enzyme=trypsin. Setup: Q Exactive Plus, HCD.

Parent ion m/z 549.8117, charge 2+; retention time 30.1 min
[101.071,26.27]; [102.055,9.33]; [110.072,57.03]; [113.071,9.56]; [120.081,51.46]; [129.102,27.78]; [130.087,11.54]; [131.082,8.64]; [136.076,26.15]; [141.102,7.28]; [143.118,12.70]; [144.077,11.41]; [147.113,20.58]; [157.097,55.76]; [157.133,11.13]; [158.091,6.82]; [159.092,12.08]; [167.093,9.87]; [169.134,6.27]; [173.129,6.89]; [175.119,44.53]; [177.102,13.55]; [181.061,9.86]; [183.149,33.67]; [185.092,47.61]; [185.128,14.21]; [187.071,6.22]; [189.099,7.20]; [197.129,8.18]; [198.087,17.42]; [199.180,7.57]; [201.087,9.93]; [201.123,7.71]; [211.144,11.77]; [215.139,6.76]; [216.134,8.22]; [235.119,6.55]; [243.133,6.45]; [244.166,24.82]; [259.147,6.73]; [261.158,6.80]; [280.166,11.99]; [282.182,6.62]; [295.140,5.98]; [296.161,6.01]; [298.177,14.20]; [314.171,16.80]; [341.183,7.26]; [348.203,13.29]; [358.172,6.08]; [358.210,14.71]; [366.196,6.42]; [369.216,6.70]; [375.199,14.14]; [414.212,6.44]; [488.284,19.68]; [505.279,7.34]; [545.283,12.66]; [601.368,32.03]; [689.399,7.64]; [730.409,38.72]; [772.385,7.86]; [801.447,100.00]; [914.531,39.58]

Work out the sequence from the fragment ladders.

The precursor at m/z 549.8117 with charge 2+ has a neutral mass of 1097.609 Da.

Start at 19.018 (water plus a proton) and follow the y series from the C-terminus:
y1 175.119: +156.101 = R
y3 375.199: +200.080 = a gap that fits A + E (order open)
y4 488.284: +113.085 = L/I
y5 601.368: +113.084 = L/I
y6 730.409: +129.041 = E
y7 801.447: +71.038 = A
y8 914.531: +113.084 = L/I
Beyond the last y ion, up to the whole peptide (MH+): 184.09 = a gap that fits P + S (order open)

Stepping through the b ions from the N-terminus, beginning from a proton (1.007):
b2 185.092: +184.085 = a gap that fits P + S (order open)
b3 298.177: +113.085 = L/I
b4 369.216: +71.039 = A

That gives (184.085 Da)LAELL(200.080 Da)R; these steps do not settle the rest. Mass does not tell L from I, so L stands for either.

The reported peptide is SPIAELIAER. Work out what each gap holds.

184.085: SP, 184.085 by calculation
200.080: AE, 200.080 by calculation
Its calculated mass is 1097.608 Da, and the precursor gives 1097.609.

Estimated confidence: almost certain
Annotation: 801.447: y7, 157.097: a2, 185.092: b2, 175.119: y1, 914.531: y8, 730.409: y6, 601.368: y5, 488.284: y4, 314.171: int. IAE, 298.177: b3, 375.199: y3, 280.166: b3-H2O, 102.055: immonium E, 158.091: y1-NH3, 369.216: b4, 282.182: int. PIA, 358.172: y3-NH3, 296.161: int. IAE-H2O